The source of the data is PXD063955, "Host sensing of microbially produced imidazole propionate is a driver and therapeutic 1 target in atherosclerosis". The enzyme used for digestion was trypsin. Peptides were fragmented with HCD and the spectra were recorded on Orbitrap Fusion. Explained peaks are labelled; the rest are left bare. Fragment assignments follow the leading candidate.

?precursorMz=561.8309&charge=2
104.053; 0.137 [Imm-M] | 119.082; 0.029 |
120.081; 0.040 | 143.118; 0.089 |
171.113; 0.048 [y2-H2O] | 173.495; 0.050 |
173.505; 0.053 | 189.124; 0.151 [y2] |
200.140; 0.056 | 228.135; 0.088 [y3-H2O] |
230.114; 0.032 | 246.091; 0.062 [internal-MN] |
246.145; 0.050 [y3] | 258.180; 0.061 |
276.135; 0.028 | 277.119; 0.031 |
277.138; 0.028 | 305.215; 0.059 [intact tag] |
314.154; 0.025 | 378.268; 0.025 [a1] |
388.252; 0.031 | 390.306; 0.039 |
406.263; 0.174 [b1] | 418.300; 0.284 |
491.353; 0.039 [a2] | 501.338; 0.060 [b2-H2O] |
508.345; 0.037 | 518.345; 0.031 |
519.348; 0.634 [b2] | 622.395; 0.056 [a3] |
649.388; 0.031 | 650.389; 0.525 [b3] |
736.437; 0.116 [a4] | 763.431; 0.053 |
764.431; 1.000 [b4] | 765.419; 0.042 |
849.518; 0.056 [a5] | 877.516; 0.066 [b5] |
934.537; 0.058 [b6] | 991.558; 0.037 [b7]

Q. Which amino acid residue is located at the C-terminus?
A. Leucine or isoleucine, i.e. L/I.

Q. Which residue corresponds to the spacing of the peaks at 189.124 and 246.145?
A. Observed 57.021, residue mass 57.021, matched to glycine (G).

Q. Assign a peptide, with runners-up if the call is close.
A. (tmtpro)-TLMNLGGL
Est. probability: 99%

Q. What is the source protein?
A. Transgelin-2 (Tagln2, Q9WVA4), residues 128 to 135.